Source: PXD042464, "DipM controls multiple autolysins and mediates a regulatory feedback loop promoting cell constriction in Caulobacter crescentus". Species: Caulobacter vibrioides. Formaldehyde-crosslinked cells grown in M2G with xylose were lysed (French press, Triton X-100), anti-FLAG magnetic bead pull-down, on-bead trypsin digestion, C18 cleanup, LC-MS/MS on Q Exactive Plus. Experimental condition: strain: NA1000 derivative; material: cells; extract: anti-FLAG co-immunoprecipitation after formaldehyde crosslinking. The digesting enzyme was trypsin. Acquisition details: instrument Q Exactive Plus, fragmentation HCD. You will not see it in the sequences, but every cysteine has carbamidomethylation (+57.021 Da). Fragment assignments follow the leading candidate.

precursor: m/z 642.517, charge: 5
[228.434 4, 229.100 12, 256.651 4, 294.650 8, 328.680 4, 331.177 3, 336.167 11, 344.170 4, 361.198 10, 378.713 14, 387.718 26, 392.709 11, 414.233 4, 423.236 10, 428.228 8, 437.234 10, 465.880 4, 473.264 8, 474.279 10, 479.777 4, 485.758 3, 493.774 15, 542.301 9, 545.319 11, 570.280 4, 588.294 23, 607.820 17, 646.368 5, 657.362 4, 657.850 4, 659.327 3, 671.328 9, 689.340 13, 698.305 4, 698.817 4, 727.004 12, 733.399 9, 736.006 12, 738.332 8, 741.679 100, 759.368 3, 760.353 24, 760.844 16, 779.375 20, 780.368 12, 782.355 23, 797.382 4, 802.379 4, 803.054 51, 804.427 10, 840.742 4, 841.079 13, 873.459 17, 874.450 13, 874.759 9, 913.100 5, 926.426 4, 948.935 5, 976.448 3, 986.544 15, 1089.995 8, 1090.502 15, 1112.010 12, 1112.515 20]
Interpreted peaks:
  361.20 y2
  474.28 y3
  545.32 y4
  646.37 y5
  733.40 y6
  804.43 y7
  698.31 y12^2+
  782.36 y14^2+
  1112.01 y20^2+
  473.26 b4
  588.29 b5
  294.65 b5^2+
  689.34 b6
  873.46 b8
  437.23 b8^2+
  986.54 b9
  493.77 b9^2+
  542.30 b10^2+
  607.82 b11^2+
  657.36 b12^2+
  759.37 b21^3+
  802.38 b22^3+
  344.17 y2-NH3
  570.28 b5-H2O
  671.33 b6-H2O
  336.17 b6-H2O^2+
  392.71 b7-H2O^2+
  428.23 b8-H2O^2+
  1112.52 y20^2+ isotope
Candidate: RKGMDTLALPMVANFPAPPTEEASTAIWR + a calcium ion in place of two protons (+37.947 Da) (site open)
Estimated confidence: 90%
Protein: Soluble lytic murein transglycosylase SdpA (sdpA, A0A0H3C7P1)
Neutral mass: 3207.549 Da